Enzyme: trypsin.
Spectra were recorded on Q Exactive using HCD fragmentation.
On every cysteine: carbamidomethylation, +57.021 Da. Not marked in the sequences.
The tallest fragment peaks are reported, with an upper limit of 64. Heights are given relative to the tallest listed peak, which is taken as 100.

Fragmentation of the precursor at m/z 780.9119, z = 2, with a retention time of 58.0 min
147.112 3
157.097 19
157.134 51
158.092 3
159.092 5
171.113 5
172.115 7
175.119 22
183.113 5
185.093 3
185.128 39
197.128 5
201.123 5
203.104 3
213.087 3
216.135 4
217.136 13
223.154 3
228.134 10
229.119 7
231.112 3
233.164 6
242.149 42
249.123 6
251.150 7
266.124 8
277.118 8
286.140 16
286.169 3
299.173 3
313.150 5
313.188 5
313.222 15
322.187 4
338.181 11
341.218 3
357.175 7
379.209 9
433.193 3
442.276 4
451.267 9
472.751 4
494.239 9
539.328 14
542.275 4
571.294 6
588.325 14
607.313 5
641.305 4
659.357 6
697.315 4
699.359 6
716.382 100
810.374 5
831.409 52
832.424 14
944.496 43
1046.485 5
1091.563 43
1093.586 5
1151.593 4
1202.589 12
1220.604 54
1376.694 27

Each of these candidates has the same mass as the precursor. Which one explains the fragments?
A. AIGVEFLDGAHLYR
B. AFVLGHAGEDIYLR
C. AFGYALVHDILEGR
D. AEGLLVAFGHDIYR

The answer is AIGVEFLDGAHLYR, option A.

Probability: 99%
Fragment annotation: {"175.119": "y1", "338.181": "y2", "451.267": "y3", "588.325": "y4", "659.357": "y5", "716.382": "y6", "831.409": "y7", "944.496": "y8", "472.751": "y8^2", "1091.563": "y9", "1220.604": "y10", "1376.694": "y12", "185.128": "b2", "242.149": "b3", "341.218": "b4", "158.092": "y1-NH3", "571.294": "y4-NH3", "699.359": "y6-NH3", "1202.589": "y10-H2O", "157.134": "a2", "313.222": "a4", "157.097": "internal GV", "171.113": "internal IG", "201.123": "internal VE-CO", "223.154": "internal HL-CO", "229.119": "internal VE", "249.123": "internal EF-CO", "251.150": "internal HL", "266.124": "internal GAH", "277.118": "internal EF", "286.140": "internal GVE", "322.187": "internal AHL", "357.175": "internal LDGA", "379.209": "internal GAHL"}